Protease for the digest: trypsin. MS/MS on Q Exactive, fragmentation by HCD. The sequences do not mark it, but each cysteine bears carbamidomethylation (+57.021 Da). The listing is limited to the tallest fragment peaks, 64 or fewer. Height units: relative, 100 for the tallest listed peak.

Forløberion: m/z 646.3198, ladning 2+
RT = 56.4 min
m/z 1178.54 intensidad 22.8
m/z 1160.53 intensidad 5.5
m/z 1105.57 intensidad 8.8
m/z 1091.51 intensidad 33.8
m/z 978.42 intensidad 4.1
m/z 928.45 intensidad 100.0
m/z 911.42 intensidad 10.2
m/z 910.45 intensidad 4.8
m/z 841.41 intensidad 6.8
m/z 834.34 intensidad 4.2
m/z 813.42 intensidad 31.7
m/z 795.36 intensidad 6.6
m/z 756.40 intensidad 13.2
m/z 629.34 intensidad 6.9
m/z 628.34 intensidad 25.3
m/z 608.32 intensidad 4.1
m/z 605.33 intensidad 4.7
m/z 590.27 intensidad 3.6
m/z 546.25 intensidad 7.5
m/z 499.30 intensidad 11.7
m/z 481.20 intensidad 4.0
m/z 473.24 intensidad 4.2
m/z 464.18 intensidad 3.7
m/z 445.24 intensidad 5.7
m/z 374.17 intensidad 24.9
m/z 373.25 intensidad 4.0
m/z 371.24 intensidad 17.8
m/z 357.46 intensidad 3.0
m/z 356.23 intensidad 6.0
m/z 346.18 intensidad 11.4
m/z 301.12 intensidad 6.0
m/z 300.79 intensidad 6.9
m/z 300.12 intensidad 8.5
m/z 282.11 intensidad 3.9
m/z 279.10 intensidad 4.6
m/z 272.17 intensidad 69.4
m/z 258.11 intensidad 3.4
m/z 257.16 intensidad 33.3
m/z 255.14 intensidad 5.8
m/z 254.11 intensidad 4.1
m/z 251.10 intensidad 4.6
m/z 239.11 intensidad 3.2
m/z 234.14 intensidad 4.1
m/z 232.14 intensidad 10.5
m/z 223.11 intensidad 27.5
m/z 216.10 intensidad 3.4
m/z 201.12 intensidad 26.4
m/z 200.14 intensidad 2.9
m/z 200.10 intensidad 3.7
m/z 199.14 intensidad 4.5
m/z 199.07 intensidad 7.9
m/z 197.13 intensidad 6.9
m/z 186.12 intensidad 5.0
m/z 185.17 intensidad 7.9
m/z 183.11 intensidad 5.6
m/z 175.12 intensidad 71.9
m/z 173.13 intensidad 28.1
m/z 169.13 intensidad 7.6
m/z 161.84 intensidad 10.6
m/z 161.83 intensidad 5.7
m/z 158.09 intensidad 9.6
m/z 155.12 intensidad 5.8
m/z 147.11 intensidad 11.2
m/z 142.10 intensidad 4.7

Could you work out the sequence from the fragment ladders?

The precursor m/z of 646.3198 at charge 2+ translates to a neutral mass of 1290.625 Da.

With water plus a proton (19.018) as the starting point, the y ladder from the C-terminus reads:
y1 175.12: +156.10 = R
y2 272.17: +97.05 = P
y3 371.24: +99.07 = V
y4 499.30: +128.06 = Q
y5 628.34: +129.04 = E
y6 756.40: +128.06 = Q
y7 813.42: +57.02 = G
y8 928.45: +115.03 = a gap consistent with D
y9 1091.51: +163.06 = Y
y10 1178.54: +87.03 = S
MH+ exceeds the last y ion by 113.09, corresponding to L/I

So far the sequence reads LSY[115.03]GQEQVPR, with masses in place of the unread parts. Read L as L or I.

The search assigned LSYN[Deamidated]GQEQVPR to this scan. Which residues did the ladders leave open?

- N[Deamidated]: calculated 115.027, observed 115.03
The whole peptide comes to 1290.620 Da, against 1290.625 measured.

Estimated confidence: 99%
Assigned peaks:
928.45	y8
175.12	y1
272.17	y2
1091.51	y9
813.42	y7
173.13	a2
223.11	int(SY-CO)
201.12	b2
628.34	y5
1178.54	y10
371.24	y3
756.40	y6
499.30	y4
346.18	b3-H2O
911.42	y8-NH3
158.09	y1-NH3
169.13	int(VP-CO)
546.25	y9 2+
197.13	int(VP)
255.14	y2-NH3
183.11	b2-H2O
1160.53	y10-H2O
910.45	y8-H2O
251.10	int(SY)
279.10	int(YN[Deamidated])
464.18	int(YN[Deamidated]GQ)
258.11	int(QE)